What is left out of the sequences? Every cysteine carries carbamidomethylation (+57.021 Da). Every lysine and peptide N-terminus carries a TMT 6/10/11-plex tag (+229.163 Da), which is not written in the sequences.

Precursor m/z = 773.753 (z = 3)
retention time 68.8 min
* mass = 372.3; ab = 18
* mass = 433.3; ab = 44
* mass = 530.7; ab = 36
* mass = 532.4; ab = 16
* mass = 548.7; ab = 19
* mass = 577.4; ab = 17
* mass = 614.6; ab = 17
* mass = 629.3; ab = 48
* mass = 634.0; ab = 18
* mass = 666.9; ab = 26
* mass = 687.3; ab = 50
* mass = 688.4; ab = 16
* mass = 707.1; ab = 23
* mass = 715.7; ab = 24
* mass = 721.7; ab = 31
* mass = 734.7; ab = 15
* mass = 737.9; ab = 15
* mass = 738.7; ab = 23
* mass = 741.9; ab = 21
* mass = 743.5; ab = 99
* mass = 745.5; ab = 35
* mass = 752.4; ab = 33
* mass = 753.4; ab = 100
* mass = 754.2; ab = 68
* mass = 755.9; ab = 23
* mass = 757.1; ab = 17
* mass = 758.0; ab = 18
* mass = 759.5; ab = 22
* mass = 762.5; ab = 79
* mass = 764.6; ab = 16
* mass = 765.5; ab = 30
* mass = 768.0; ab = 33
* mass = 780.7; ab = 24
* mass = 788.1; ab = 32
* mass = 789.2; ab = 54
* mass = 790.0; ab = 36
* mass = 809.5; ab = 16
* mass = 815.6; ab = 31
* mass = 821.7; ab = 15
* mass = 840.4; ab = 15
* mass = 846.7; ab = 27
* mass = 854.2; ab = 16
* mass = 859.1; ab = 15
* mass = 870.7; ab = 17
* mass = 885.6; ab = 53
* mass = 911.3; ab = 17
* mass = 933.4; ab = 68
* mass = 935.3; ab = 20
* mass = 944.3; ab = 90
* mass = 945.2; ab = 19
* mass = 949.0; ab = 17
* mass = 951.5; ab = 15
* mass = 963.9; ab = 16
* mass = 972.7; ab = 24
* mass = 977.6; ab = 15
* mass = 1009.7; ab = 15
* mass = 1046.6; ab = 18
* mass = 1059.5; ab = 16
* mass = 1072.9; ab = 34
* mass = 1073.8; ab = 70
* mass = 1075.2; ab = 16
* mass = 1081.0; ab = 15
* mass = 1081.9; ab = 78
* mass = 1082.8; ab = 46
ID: IREDCCPGKPLNVFR
Confidence: 90%
Calculated mass: 2318.2393 Da
Explained intensity: 21%
Bonds covered: 6 of 14
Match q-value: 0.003
Protein: Leucine--tRNA ligase, cytoplasmic (LARS1, Q9P2J5)
Protein's organism: Homo sapiens
Annotated peaks:
* mass = 372.3; ab = 18; ann = b4 2+
* mass = 433.3; ab = 44; ann = unassigned
* mass = 530.7; ab = 36; ann = unassigned
* mass = 532.4; ab = 16; ann = b6 2+
* mass = 548.7; ab = 19; ann = unassigned
* mass = 577.4; ab = 17; ann = unassigned
* mass = 614.6; ab = 17; ann = unassigned
* mass = 629.3; ab = 48; ann = y9 2+
* mass = 634.0; ab = 18; ann = unassigned
* mass = 666.9; ab = 26; ann = unassigned
* mass = 687.3; ab = 50; ann = unassigned
* mass = 688.4; ab = 16; ann = unassigned
* mass = 707.1; ab = 23; ann = unassigned
* mass = 715.7; ab = 24; ann = unassigned
* mass = 721.7; ab = 31; ann = unassigned
* mass = 734.7; ab = 15; ann = unassigned
* mass = 737.9; ab = 15; ann = unassigned
* mass = 738.7; ab = 23; ann = unassigned
* mass = 741.9; ab = 21; ann = unassigned
* mass = 743.5; ab = 99; ann = b4
* mass = 745.5; ab = 35; ann = y6
* mass = 752.4; ab = 33; ann = unassigned
* mass = 753.4; ab = 100; ann = unassigned
* mass = 754.2; ab = 68; ann = unassigned
* mass = 755.9; ab = 23; ann = unassigned
* mass = 757.1; ab = 17; ann = unassigned
* mass = 758.0; ab = 18; ann = unassigned
* mass = 759.5; ab = 22; ann = unassigned
* mass = 762.5; ab = 79; ann = unassigned
* mass = 764.6; ab = 16; ann = unassigned
* mass = 765.5; ab = 30; ann = unassigned
* mass = 768.0; ab = 33; ann = parent-H2O 3+
* mass = 780.7; ab = 24; ann = unassigned
* mass = 788.1; ab = 32; ann = b9 2+
* mass = 789.2; ab = 54; ann = y11 2+
* mass = 790.0; ab = 36; ann = unassigned
* mass = 809.5; ab = 16; ann = unassigned
* mass = 815.6; ab = 31; ann = unassigned
* mass = 821.7; ab = 15; ann = unassigned
* mass = 840.4; ab = 15; ann = unassigned
* mass = 846.7; ab = 27; ann = y12 2+
* mass = 854.2; ab = 16; ann = unassigned
* mass = 859.1; ab = 15; ann = unassigned
* mass = 870.7; ab = 17; ann = unassigned
* mass = 885.6; ab = 53; ann = unassigned
* mass = 911.3; ab = 17; ann = y13 2+
* mass = 933.4; ab = 68; ann = unassigned
* mass = 935.3; ab = 20; ann = unassigned
* mass = 944.3; ab = 90; ann = unassigned
* mass = 945.2; ab = 19; ann = unassigned
* mass = 949.0; ab = 17; ann = unassigned
* mass = 951.5; ab = 15; ann = unassigned
* mass = 963.9; ab = 16; ann = unassigned
* mass = 972.7; ab = 24; ann = unassigned
* mass = 977.6; ab = 15; ann = unassigned
* mass = 1009.7; ab = 15; ann = unassigned
* mass = 1046.6; ab = 18; ann = unassigned
* mass = 1059.5; ab = 16; ann = unassigned
* mass = 1072.9; ab = 34; ann = b14 2+
* mass = 1073.8; ab = 70; ann = unassigned
* mass = 1075.2; ab = 16; ann = unassigned
* mass = 1081.0; ab = 15; ann = unassigned
* mass = 1081.9; ab = 78; ann = unassigned
* mass = 1082.8; ab = 46; ann = unassigned

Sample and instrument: Species: Homo sapiens. Conditions of this sample: fraction: 17. Peptides were generated by digestion with trypsin. Instrument: Orbitrap Fusion Lumos, CID. Fragment tolerance: 0.5 m/z.